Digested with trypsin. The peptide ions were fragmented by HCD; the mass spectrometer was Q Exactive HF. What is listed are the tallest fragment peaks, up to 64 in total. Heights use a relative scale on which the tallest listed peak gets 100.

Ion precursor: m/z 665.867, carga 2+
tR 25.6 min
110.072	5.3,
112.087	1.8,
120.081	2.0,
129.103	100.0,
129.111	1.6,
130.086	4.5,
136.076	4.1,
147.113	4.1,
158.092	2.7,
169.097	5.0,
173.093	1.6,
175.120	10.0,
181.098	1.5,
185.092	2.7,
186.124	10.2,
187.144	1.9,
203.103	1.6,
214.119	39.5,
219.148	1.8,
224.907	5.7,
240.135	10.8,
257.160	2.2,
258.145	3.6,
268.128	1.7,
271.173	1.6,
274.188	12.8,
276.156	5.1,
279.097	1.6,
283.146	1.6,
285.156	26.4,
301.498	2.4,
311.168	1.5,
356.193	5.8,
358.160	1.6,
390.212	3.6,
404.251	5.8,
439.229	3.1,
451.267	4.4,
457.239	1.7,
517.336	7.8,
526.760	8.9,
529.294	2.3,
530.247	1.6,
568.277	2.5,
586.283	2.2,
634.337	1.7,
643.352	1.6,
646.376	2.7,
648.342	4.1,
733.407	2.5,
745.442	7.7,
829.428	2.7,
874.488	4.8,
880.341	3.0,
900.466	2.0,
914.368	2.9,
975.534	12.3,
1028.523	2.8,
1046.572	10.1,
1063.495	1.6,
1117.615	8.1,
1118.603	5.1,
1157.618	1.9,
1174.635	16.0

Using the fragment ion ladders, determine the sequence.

Converting the precursor at m/z 665.867 (2+) to neutral mass gives 1329.719 Da.

y ions read from the C-terminal end; the starting point is water plus a proton (19.018):
y1 147.113: +128.095 = K
y2 276.156: +129.043 = E
y3 404.251: +128.095 = K
y4 517.336: +113.085 = L/I
y5 646.376: +129.040 = E
y6 745.442: +99.066 = V
y7 874.488: +129.046 = E
y8 975.534: +101.046 = T
y9 1046.572: +71.038 = A
y10 1117.615: +71.043 = A
y11 1174.635: +57.020 = G
From the end of the y ladder to the whole peptide (MH+): 156.09 = V with the terminal +57.02

The b series goes from the N-terminus, and its starting value is a proton (1.007):
b2 214.119: +213.112 = a mass that would fit G + R, or N + V
b3 285.156: +71.037 = A
b4 356.193: +71.037 = A
b5 457.239: +101.046 = T
b6 586.283: +129.044 = E

[Carbamidomethyl]-VGAATEVELKEK matches; calculated mass 1329.714 Da. These steps cannot tell L from I.

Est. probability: 85%
Fragment matches: 147.113 y1+ | 276.156 y2+ | 404.251 y3+ | 517.336 y4+ | 646.376 y5+ | 745.442 y6+ | 874.488 y7+ | 975.534 y8+ | 1046.572 y9+ | 1117.615 y10+ | 1174.635 y11+ | 214.119 b2+ | 285.156 b3+ | 356.193 b4+ | 457.239 b5+ | 586.283 b6+ | 130.086 y1-NH3+ | 258.145 y2-H2O+ | 1157.618 y11-NH3+ | 439.229 b5-H2O+ | 568.277 b6-H2O+ | 129.103 a1+ | 186.124 a2+ | 257.160 a3+ | 173.093 internal AT | 358.160 internal EVE